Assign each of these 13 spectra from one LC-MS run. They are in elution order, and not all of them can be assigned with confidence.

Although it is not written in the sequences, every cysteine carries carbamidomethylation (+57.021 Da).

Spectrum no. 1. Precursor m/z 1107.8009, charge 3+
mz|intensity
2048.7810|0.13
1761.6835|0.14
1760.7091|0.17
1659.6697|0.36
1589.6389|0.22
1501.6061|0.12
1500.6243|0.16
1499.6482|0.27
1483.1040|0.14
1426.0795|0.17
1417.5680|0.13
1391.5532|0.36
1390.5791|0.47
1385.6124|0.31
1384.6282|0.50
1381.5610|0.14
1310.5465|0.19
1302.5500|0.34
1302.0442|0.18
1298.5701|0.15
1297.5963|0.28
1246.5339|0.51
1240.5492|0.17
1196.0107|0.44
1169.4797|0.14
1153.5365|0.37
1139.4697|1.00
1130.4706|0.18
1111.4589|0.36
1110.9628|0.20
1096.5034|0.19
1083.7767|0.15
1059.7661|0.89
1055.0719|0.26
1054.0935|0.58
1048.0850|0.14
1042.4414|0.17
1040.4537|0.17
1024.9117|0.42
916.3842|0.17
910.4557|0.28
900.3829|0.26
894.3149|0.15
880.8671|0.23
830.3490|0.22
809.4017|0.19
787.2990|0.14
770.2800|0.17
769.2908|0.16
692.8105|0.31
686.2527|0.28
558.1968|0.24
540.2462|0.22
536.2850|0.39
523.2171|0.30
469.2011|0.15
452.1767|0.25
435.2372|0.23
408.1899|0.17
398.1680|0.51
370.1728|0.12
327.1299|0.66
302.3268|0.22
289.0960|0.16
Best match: AAPDNACQTLGTAGCATCDSGSGGETCLTCKK at M+2 [very strong]
Calculated monoisotopic mass: 3318.3679 Da
Ion assignments: internal CQ = 289.0960, internal PDN = 327.1299, internal APDN = 398.1680, y3 = 435.2372, b5-NH3 = 452.1767, b5 = 469.2011, b6-NH3 = 523.2171, y4 = 536.2850, b6 = 540.2462, internal PDNAC = 558.1968, internal PDNACQ = 686.2527, y13++ = 692.8105, y6 = 809.4017, y15++ = 830.3490, y16++ = 880.8671, y7 = 910.4557, y17++ = 916.3842, y19++ = 1024.9117, b10 = 1042.4414, y30+++ = 1059.7661, y9 = 1096.5034, y21++ = 1110.9628, y21++ M+1 = 1111.4589, y22-H2O++ = 1130.4706, y22++ = 1139.4697, y10 = 1153.5365, y23++ = 1196.0107, y11 = 1240.5492, y24++ = 1246.5339, y12 = 1297.5963, y25-NH3++ = 1302.0442, y25-NH3++ M+1 = 1302.5500, y25++ = 1310.5465, y26-H2O++ = 1381.5610, y13 = 1384.6282, y26++ = 1390.5791, y27-NH3++ = 1417.5680, y27++ = 1426.0795, y28++ = 1483.1040, y14 = 1499.6482, y15 = 1659.6697, y16 = 1760.7091, y19 = 2048.7810

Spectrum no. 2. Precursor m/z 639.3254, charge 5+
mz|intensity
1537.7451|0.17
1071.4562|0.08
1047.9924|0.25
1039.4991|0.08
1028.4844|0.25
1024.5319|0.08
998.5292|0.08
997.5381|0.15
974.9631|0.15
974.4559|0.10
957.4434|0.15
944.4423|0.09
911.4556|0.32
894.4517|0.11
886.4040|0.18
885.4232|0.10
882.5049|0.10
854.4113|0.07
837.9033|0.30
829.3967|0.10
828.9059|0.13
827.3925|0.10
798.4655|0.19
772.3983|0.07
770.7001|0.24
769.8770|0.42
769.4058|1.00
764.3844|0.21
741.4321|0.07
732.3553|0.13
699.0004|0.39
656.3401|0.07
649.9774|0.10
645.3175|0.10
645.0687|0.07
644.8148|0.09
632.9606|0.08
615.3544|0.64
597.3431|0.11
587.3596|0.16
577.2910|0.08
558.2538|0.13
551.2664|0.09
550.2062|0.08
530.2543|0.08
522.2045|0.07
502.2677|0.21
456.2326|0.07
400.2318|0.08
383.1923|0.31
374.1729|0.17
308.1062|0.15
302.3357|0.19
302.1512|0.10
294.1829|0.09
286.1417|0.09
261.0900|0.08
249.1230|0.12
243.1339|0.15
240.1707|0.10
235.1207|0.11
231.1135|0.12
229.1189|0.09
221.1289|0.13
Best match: KLMEIPGIDVFCIHPTADEIFGRPCFK at M+2 [very strong]
Calculated monoisotopic mass: 3189.5814 Da
Ion assignments: internal GID = 286.1417, y2 = 294.1829, internal LME = 374.1729, internal PGID = 383.1923, y7++ = 456.2326, b4 = 502.2677, internal DVFC = 522.2045, y4 = 551.2664, y9++ = 577.2910, a5 = 587.3596, b5-H2O = 597.3431, b5 = 615.3544, y16+++ = 649.9774, y17+++ = 699.0004, y6 = 764.3844, y14-H2O++ = 828.9059, y14-NH3++ = 829.3967, y14++ = 837.9033, b8 = 882.5049, y15++ = 894.4517, y7 = 911.4556, y16++ = 974.4559, y16++ M+1 = 974.9631, b9 = 997.5381, y8 = 1024.5319, y17-NH3++ = 1039.4991, y17++ = 1047.9924, y13 = 1537.7451

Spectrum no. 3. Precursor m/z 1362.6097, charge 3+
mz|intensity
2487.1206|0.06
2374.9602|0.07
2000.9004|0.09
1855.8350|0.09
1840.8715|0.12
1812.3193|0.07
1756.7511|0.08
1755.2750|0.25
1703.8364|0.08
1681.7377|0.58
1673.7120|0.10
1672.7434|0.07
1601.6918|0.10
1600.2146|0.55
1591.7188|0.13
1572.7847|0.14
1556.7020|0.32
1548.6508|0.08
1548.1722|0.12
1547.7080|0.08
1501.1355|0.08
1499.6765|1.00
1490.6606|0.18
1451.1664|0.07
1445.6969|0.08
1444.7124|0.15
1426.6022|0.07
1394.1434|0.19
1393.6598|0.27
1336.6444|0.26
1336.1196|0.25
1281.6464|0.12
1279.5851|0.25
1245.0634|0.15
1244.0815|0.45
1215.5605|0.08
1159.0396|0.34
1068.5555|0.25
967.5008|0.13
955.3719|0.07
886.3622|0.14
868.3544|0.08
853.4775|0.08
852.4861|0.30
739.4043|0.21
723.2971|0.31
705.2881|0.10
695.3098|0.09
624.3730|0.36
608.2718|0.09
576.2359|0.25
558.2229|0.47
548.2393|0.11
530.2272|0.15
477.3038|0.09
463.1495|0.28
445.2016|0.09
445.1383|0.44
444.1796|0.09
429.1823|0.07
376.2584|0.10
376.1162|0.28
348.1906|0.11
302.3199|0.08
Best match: DMESLFYSNPDDLAGLGCVCHMQYNVTDIDFTTKK at M+1 [very strong]
Calculated monoisotopic mass: 4083.7999 Da
Ion assignments: internal SLF = 348.1906, b3 = 376.1162, y3 = 376.2584, b4-H2O = 445.1383, b4 = 463.1495, y4 = 477.3038, a5 = 548.2393, b5-H2O = 558.2229, b5 = 576.2359, y5 = 624.3730, b6-H2O = 705.2881, b6 = 723.2971, y6 = 739.4043, y7 = 852.4861, b7-H2O = 868.3544, b7 = 886.3622, b8-H2O = 955.3719, y8 = 967.5008, y9 = 1068.5555, y19++ = 1159.0396, y20++ = 1215.5605, y21++ = 1244.0815, y22++ = 1279.5851, y11 = 1281.6464, y23++ = 1336.1196, y24++ = 1393.6598, y12 = 1444.7124, y25++ = 1451.1664, y26-H2O++ = 1490.6606, y26++ = 1499.6765, y27-H2O++ = 1547.7080, y27-NH3++ = 1548.1722, y27++ = 1556.7020, y13 = 1572.7847, y28-NH3++ = 1591.7188, y28++ = 1600.2146, y29-H2O++ = 1672.7434, b29++ = 1673.7120, y29++ = 1681.7377, y14 = 1703.8364, y30++ = 1755.2750, y15 = 1840.8715, y16 = 2000.9004, y21 = 2487.1206

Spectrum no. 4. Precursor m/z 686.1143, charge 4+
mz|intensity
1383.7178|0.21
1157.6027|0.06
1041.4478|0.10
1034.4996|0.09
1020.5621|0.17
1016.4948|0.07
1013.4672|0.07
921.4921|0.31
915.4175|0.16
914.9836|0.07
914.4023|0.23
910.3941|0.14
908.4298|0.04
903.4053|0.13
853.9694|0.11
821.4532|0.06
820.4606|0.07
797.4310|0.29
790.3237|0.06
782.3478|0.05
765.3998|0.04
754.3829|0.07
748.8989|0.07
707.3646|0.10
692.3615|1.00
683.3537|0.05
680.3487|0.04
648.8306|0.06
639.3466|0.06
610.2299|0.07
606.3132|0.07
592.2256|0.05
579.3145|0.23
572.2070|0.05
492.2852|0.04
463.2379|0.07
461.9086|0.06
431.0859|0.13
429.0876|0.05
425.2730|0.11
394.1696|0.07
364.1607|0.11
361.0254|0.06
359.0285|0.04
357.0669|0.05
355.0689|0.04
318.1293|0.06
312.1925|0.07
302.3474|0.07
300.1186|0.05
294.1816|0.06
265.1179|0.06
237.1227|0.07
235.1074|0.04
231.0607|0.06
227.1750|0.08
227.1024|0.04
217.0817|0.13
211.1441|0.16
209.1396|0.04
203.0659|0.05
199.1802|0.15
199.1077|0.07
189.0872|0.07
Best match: TDTYEPTLLLPIPEHVTLTHFFR at M+1 [very strong]
Calculated monoisotopic mass: 2739.4272 Da
Ion assignments: a2 = 189.0872, internal PT = 199.1077, internal LL-CO = 199.1802, internal LP = 211.1441, b2 = 217.0817, internal EP = 227.1024, internal LL = 227.1750, internal TY-CO = 237.1227, internal TY = 265.1179, internal PTL-H2O = 294.1816, b3-H2O = 300.1186, internal PTL = 312.1925, b3 = 318.1293, internal PEH = 364.1607, internal PTLL = 425.2730, y11+++ = 461.9086, y9++ = 579.3145, b5-H2O = 592.2256, y4 = 606.3132, b5 = 610.2299, y11-H2O++ = 683.3537, y11++ = 692.3615, y5 = 707.3646, y12++ = 748.8989, b7-H2O = 790.3237, y13++ = 797.4310, y14++ = 853.9694, b8-H2O = 903.4053, y7 = 921.4921, b9-H2O = 1016.4948, y8 = 1020.5621, b9 = 1034.4996, y11 = 1383.7178

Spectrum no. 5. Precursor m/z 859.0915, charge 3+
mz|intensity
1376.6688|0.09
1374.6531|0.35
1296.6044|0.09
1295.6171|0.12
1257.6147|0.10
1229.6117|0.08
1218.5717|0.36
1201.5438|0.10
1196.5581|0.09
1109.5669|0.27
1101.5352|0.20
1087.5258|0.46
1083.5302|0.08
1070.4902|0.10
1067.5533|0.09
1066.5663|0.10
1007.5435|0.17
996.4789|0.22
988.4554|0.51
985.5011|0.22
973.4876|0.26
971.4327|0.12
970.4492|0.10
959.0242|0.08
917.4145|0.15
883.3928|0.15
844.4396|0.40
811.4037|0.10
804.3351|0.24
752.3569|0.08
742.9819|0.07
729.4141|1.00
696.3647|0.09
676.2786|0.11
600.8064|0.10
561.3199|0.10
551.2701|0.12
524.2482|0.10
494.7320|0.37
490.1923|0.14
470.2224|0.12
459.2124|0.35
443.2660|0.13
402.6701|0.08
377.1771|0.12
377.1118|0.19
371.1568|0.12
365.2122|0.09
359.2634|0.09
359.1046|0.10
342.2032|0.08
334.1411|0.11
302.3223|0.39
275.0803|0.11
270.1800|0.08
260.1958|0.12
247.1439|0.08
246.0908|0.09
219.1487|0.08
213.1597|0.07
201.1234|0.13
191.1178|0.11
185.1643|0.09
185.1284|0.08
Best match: CSELWQLALVGVMNEDPASDVIK at M+1 [very strong]
Calculated monoisotopic mass: 2573.2506 Da
Ion assignments: internal LA = 185.1284, internal LV-CO = 185.1643, internal LV = 213.1597, internal MN = 246.0908, y2 = 260.1958, internal LVG = 270.1800, b3-H2O = 359.1046, y3 = 359.2634, y7++ = 365.2122, internal DPAS = 371.1568, b3 = 377.1118, internal PASDV = 470.2224, b4 = 490.1923, y5 = 561.3199, b5 = 676.2786, y7 = 729.4141, b6 = 804.3351, y8 = 844.4396, b7 = 917.4145, b8-H2O = 970.4492, b8-NH3 = 971.4327, y9 = 973.4876, b8 = 988.4554, y10-NH3 = 1070.4902, b9-H2O = 1083.5302, y10 = 1087.5258, b9 = 1101.5352, y11-NH3 = 1201.5438, y11 = 1218.5717, b11 = 1257.6147, y13 = 1374.6531

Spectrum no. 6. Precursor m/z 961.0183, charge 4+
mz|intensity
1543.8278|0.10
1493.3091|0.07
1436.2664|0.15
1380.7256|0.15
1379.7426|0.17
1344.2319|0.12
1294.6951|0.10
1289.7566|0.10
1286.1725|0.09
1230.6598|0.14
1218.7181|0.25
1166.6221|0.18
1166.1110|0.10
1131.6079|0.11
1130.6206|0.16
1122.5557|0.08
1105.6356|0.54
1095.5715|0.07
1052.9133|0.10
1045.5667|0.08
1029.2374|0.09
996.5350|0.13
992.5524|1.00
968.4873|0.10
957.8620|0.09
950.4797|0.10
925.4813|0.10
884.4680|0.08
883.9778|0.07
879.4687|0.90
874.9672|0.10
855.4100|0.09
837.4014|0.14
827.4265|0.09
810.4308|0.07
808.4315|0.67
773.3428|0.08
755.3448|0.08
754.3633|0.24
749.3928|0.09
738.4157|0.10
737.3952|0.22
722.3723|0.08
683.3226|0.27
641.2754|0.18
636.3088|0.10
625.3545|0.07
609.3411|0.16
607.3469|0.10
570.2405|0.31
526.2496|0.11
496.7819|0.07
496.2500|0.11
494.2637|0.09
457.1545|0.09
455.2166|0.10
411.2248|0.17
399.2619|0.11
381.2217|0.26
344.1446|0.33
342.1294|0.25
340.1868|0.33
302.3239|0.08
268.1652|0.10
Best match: IDDPELATILAVQEAGLVNKNDETALIIAAQLDHPK at M+2 [very strong]
Calculated monoisotopic mass: 3838.0364 Da
Ion assignments: internal PEL = 340.1868, internal DPE = 342.1294, b3 = 344.1446, y3 = 381.2217, internal LATI = 399.2619, internal PELA = 411.2248, internal DPEL = 455.2166, internal DDPE = 457.1545, y4 = 496.2500, y9++ = 496.7819, b5 = 570.2405, y5 = 609.3411, internal PELATI = 625.3545, b6 = 683.3226, y6 = 737.3952, b7 = 754.3633, y7 = 808.4315, b8-H2O = 837.4014, b8 = 855.4100, y16++ = 874.9672, y8 = 879.4687, b9-H2O = 950.4797, y27+++ = 957.8620, b9 = 968.4873, y9 = 992.5524, y29+++ = 1029.2374, y19++ = 1045.5667, y30+++ = 1052.9133, y10 = 1105.6356, y21++ = 1130.6206, y11 = 1218.7181, y23++ = 1230.6598, y24-NH3++ = 1286.1725, y12 = 1289.7566, y24++ = 1294.6951, y25++ = 1344.2319, b13 = 1379.7426, y27++ = 1436.2664

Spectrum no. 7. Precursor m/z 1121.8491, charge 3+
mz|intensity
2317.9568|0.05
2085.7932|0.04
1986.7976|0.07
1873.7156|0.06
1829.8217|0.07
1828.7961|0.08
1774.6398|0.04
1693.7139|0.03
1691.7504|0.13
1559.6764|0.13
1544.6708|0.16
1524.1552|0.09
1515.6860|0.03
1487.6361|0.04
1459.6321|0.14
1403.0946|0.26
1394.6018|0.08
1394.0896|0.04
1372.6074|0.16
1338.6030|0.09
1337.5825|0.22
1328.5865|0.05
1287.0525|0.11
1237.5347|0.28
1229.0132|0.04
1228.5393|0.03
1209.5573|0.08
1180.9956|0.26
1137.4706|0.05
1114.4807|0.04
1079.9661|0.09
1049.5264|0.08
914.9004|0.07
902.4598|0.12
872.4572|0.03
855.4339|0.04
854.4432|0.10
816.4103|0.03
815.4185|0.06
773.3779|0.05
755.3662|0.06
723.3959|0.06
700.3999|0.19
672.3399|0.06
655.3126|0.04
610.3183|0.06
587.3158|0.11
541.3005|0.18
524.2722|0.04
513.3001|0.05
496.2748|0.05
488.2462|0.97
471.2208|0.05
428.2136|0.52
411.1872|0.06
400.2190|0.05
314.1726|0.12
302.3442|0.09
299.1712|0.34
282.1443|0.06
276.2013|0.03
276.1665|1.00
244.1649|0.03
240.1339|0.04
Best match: NLAEIM(ox)TVLSDNSEHFGDYCFSDLVPDTR at M+2 [strong]
Calculated monoisotopic mass: 3360.4915 Da
Ion assignments: y2 = 276.1665, b3-NH3 = 282.1443, b3 = 299.1712, internal LAE = 314.1726, a4 = 400.2190, b4-NH3 = 411.1872, b4 = 428.2136, y4-NH3 = 471.2208, y4 = 488.2462, a5 = 513.3001, b5-NH3 = 524.2722, b5 = 541.3005, y5 = 587.3158, y6 = 700.3999, y7 = 815.4185, y8 = 902.4598, y15++ = 914.9004, y9 = 1049.5264, y18++ = 1079.9661, y19++ = 1137.4706, y20++ = 1180.9956, y10 = 1209.5573, y21-H2O++ = 1228.5393, y21-NH3++ = 1229.0132, y21++ = 1237.5347, y22++ = 1287.0525, y23-H2O++ = 1328.5865, y23++ = 1337.5825, y11 = 1372.6074, y12 = 1487.6361, b14-H2O = 1515.6860, y13 = 1544.6708, y14 = 1691.7504, y15 = 1828.7961

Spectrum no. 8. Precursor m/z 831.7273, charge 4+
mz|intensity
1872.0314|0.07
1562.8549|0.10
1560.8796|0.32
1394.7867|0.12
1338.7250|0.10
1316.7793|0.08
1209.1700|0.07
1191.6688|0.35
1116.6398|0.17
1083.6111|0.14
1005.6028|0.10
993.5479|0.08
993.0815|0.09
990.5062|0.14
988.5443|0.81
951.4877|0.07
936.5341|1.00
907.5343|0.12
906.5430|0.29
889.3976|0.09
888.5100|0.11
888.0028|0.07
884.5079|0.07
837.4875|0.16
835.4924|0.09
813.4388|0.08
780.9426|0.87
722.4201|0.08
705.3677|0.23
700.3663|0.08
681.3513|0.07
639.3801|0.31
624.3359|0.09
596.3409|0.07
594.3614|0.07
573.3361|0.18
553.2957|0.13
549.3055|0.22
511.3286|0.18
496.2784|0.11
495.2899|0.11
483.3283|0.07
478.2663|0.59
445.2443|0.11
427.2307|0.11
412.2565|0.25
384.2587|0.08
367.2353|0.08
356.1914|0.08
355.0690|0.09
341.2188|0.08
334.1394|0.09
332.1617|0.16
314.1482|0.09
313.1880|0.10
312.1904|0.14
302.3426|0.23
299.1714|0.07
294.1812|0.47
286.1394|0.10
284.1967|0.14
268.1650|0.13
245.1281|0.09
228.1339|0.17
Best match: ALVGAVQPVAVEGFLPTLPFSLKPQTIAPSFK at M+1 [very strong]
Calculated monoisotopic mass: 3321.8741 Da
Ion assignments: internal VQ = 228.1339, internal PF = 245.1281, internal PVA = 268.1650, b3 = 284.1967, internal VEG = 286.1394, y2 = 294.1812, internal AVQ = 299.1714, internal LPT = 312.1904, internal PFS-H2O = 314.1482, internal PFS = 332.1617, internal EGF = 334.1394, b4 = 341.2188, internal GAVQ = 356.1914, internal PVAV = 367.2353, a5 = 384.2587, b5 = 412.2565, internal LPFS = 445.2443, y4 = 478.2663, a6 = 483.3283, internal PVAVE = 496.2784, b6 = 511.3286, y5 = 549.3055, internal PVAVEG = 553.2957, internal PFSLK = 573.3361, b7 = 639.3801, y14++ = 780.9426, b9 = 835.4924, y15++ = 837.4875, y16++ = 888.0028, y16++ M+1 = 888.5100, b10 = 906.5430, y17++ = 936.5341, y9 = 988.5443, y18++ = 993.0815, b11 = 1005.6028, y10 = 1116.6398, b13 = 1191.6688, y22++ = 1209.1700, y12 = 1316.7793, b14 = 1338.7250, y14 = 1560.8796, y17 = 1872.0314

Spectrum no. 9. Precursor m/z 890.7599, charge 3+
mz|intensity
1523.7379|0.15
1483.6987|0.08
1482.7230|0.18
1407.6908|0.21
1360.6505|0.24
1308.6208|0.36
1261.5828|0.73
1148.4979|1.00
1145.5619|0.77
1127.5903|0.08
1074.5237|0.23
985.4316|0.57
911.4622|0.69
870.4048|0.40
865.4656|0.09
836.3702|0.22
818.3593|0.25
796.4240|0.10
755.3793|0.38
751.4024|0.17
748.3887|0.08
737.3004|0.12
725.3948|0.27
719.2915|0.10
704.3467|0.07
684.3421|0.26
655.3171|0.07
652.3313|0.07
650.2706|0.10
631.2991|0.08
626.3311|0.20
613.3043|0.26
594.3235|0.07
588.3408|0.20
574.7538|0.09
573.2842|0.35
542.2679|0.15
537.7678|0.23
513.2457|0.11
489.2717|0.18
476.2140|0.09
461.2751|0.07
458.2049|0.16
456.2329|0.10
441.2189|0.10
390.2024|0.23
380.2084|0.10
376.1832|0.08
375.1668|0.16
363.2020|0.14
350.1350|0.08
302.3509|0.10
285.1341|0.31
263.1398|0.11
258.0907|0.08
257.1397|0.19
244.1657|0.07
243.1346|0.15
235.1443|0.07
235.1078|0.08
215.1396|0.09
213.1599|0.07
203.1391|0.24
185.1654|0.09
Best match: HFLDLVADYAYVLYDDAAATHER at M+2 [very strong]
Calculated monoisotopic mass: 2667.2605 Da
Ion assignments: internal LV-CO = 185.1654, internal LV = 213.1599, internal YA = 235.1078, internal YV-CO = 235.1443, a2 = 257.1397, internal YV = 263.1398, b2 = 285.1341, internal ADY = 350.1350, b6++ = 363.2020, internal FLD = 376.1832, b3-H2O = 380.2084, y3 = 441.2189, b8++ = 456.2329, internal FLDL = 489.2717, b4 = 513.2457, b9++ = 537.7678, y4 = 542.2679, b10++ = 573.2842, y10++ = 574.7538, y5 = 613.3043, b5 = 626.3311, y11++ = 631.2991, y6 = 684.3421, b12++ = 704.3467, b6 = 725.3948, y7 = 755.3793, y8 = 870.4048, b8 = 911.4622, y9 = 985.4316, b9 = 1074.5237, b10 = 1145.5619, y10 = 1148.4979, y11 = 1261.5828, b11 = 1308.6208, y12 = 1360.6505, b12 = 1407.6908

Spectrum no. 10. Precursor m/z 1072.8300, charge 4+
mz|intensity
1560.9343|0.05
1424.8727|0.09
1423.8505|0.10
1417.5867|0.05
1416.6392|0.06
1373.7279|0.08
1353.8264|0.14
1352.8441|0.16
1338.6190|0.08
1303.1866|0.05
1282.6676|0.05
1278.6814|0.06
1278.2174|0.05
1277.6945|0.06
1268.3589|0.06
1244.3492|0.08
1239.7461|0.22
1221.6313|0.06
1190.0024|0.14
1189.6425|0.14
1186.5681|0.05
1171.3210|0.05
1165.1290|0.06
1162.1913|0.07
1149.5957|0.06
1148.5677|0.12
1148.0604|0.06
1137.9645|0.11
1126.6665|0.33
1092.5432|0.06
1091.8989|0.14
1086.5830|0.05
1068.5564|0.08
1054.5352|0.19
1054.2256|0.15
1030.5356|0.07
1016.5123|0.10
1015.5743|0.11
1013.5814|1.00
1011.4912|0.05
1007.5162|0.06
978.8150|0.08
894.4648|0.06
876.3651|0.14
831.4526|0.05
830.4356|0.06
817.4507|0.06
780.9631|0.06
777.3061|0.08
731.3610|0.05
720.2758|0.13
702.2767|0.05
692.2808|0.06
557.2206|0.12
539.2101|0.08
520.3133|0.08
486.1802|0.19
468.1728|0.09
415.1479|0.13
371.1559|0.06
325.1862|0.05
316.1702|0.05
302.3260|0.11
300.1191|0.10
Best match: APSDDAYGVAESEMLDALKKEPVPVLHALLLPVQLCGVLK at M+2 [strong]
Calculated monoisotopic mass: 4285.2742 Da
Ion assignments: internal PSD = 300.1191, internal PVQ = 325.1862, b4 = 371.1559, b5-H2O = 468.1728, b5 = 486.1802, b6-H2O = 539.2101, b6 = 557.2206, a7 = 692.2808, b7-H2O = 702.2767, b7 = 720.2758, b8 = 777.3061, y14++ = 780.9631, y7 = 817.4507, b9 = 876.3651, b28+++ = 978.8150, y9 = 1013.5814, b29+++ = 1016.5123, b30+++ = 1054.2256, b31+++ = 1091.8989, y10 = 1126.6665, y21++ = 1162.1913, y11 = 1239.7461, y12 = 1352.8441, y13 = 1423.8505, y14 = 1560.9343

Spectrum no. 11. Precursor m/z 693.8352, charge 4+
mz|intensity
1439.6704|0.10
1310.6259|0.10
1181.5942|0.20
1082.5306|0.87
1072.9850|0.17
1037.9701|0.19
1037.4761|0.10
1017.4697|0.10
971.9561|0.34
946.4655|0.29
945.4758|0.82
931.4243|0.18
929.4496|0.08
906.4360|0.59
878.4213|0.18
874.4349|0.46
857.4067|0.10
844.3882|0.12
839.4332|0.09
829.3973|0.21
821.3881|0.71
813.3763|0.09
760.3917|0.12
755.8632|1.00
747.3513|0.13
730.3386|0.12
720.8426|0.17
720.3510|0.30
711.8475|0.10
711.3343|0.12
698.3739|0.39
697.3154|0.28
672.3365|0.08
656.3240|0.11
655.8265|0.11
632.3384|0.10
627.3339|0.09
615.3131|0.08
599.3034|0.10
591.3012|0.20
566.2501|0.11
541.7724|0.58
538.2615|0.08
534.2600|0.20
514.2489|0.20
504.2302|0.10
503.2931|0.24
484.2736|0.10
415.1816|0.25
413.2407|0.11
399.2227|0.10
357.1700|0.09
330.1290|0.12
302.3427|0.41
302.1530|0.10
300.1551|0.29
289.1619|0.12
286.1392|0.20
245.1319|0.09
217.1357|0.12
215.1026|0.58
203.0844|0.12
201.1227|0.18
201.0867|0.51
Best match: DVAEVLAMMGLMAEEVHANQETINR at M+1 [very strong]
Calculated monoisotopic mass: 2770.3088 Da
Ion assignments: internal AE = 201.0867, internal AM = 203.0844, b2 = 215.1026, internal LM-CO = 217.1357, internal LM = 245.1319, b3 = 286.1392, y2 = 289.1619, internal VAE = 300.1551, internal MGL = 302.1530, internal AEE = 330.1290, internal VAEV = 399.2227, internal AEVL = 413.2407, b4 = 415.1816, y4 = 503.2931, b5 = 514.2489, y9++ = 541.7724, y10++ = 591.3012, y5-NH3 = 615.3131, b6 = 627.3339, y5 = 632.3384, y11++ = 655.8265, y11++ M+1 = 656.3240, b7 = 698.3739, y12-H2O++ = 711.3343, y12++ = 720.3510, y13-NH3++ = 747.3513, y13++ = 755.8632, y6 = 760.3917, y14++ = 821.3881, b8 = 829.3973, y7-NH3 = 857.4067, y7 = 874.4349, y16++ = 906.4360, y8 = 945.4758, y17++ = 971.9561, b10 = 1017.4697, y18++ = 1037.4761, y18++ M+1 = 1037.9701, y19++ = 1072.9850, y9 = 1082.5306, y10 = 1181.5942, y11 = 1310.6259, y12 = 1439.6704

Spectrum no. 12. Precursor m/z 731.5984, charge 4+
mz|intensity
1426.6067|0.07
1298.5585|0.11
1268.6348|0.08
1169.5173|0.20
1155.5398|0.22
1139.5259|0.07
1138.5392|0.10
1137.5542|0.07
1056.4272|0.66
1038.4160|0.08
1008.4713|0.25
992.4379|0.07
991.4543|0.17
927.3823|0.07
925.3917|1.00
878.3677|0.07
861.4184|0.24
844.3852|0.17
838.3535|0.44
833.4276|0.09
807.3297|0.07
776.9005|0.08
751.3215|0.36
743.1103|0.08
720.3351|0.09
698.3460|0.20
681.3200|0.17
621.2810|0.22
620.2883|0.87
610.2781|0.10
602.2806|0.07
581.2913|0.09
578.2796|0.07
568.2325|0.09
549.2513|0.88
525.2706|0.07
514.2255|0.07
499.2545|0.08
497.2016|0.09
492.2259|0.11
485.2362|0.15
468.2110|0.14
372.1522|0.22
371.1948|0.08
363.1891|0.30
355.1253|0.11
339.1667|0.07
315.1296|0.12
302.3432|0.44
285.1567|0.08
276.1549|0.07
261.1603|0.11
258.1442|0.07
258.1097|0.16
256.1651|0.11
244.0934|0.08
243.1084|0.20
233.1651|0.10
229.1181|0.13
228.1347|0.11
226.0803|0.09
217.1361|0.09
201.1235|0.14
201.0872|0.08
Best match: AIANEAGAYFFLLNGAEIMSSMAGESEK at M+2 [strong]; alternatively AIANEAGAYFFLLN(deam)GAEIMSSMAGESEK at M+1 [very weak]
The extra dalton could be deamidation or an isotope peak.
Calculated monoisotopic mass: 2920.3623 Da
Ion assignments, assuming the first: internal EA = 201.0872, internal NE-H2O = 226.0803, internal LN = 228.1347, internal FL-CO = 233.1651, internal NGA = 243.1084, internal NE = 244.0934, b3 = 256.1651, internal EAG = 258.1097, y2-H2O = 258.1442, internal FL = 261.1603, y2 = 276.1549, internal LNG = 285.1567, internal ANE = 315.1296, y3 = 363.1891, internal GAEI = 371.1948, internal NEAG = 372.1522, y4 = 492.2259, b5 = 499.2545, y5 = 549.2513, y6-H2O = 602.2806, b7-NH3 = 610.2781, y6 = 620.2883, b8-NH3 = 681.3200, b8 = 698.3460, y7 = 751.3215, y8 = 838.3535, b9-NH3 = 844.3852, b9 = 861.4184, y9 = 925.3917, b10-NH3 = 991.4543, b10 = 1008.4713, y10-H2O = 1038.4160, y10 = 1056.4272, b11-H2O = 1137.5542, b11-NH3 = 1138.5392, y21-NH3++ = 1139.5259, b11 = 1155.5398, y11 = 1169.5173, b12 = 1268.6348, y12 = 1298.5585, y14 = 1426.6067

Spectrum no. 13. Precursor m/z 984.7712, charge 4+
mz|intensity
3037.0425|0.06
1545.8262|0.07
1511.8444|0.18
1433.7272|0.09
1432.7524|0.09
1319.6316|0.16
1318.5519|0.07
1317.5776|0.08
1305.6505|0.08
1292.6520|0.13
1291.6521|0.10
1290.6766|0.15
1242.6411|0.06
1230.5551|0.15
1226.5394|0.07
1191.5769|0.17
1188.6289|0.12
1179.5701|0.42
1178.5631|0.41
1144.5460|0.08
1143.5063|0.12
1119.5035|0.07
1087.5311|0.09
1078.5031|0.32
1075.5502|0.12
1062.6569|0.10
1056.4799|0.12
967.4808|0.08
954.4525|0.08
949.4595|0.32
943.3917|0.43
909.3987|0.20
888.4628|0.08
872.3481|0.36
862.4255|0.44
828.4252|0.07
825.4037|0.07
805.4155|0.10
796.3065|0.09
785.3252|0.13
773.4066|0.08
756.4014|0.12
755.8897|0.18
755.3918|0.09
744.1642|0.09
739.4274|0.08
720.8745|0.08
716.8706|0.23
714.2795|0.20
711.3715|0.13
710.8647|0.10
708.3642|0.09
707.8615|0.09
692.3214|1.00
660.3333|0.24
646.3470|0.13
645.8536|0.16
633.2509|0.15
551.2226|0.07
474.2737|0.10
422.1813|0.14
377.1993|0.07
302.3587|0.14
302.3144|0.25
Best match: none found

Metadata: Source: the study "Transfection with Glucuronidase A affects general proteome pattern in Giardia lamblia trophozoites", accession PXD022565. The sample is from Giardia duodenalis assemblage B. The study tests how stable transfection with a plasmid expressing a foreign gene (E. coli glucuronidase A, GusA, with a puromycin resistance marker) changes the whole proteome of Giardia lamblia WBC6 trophozoites. Untransfected and GusA-transfected trophozoites were compared by label-free shotgun proteomics with three biological replicates each and three repeat injections. Sample conditions: strain: WBC6; material: trophozoites; genotype: wild type (untransfected); medium: modified TYI-S-33. Peptides were produced with trypsin as the protease. Instrument: Q Exactive HF (fragmentation by HCD).